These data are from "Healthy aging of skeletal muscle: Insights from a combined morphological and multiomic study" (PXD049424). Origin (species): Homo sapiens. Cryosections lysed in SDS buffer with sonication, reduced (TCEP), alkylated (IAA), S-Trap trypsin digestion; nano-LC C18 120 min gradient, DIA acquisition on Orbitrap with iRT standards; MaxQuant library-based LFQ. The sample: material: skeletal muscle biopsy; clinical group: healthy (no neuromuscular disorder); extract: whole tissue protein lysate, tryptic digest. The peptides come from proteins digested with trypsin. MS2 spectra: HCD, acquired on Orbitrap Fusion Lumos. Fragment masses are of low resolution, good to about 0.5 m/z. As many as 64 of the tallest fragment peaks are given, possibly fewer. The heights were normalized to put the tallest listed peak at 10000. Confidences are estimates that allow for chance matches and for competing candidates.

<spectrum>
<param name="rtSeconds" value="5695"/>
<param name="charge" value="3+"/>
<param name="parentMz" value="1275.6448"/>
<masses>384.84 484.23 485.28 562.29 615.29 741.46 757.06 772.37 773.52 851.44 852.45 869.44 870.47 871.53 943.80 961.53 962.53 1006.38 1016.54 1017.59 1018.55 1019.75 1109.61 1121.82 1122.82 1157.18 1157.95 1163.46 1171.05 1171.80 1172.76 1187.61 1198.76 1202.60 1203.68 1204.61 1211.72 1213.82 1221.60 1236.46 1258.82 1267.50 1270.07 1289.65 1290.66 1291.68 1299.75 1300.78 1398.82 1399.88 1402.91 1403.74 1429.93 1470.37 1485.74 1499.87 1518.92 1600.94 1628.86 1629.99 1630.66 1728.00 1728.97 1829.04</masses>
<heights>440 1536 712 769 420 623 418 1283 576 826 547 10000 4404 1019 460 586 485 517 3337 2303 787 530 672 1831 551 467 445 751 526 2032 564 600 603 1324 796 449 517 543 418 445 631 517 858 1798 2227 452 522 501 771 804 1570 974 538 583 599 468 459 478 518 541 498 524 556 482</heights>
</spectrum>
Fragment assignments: 562.29 y6 | 772.37 y8 +PL | 869.44 y9 +P | 1016.54 y10 +F | 1202.60 y11 +W | 1289.65 y12 +S | 1402.91 y13 +L | 484.23 b4 | 961.53 b9 | 1299.75 b13 | 1398.82 b14 +V | 1499.87 b15 +T | 1628.86 b16 +E | 1728.00 b17 +V | 1829.04 b18 +T | 851.44 y9-H2O | 1211.72 b12-NH3 | 1270.07 precursor-H2O^3 | 773.52 y8+i | 870.47 y9+i | 1017.59 y10+i | 1203.68 y11+i | 1300.78 b13+i | 1399.88 b14+i | 1403.74 y13+i | 1629.99 b16+i | 1728.97 b17+i
ID: VLDRPGPPEGPLAVTEVTSEKC[Trioxidation]VLSWFPPLDDGGAK
Assignment confidence: long shot, 35%
Neutral mass: 3823.913 Da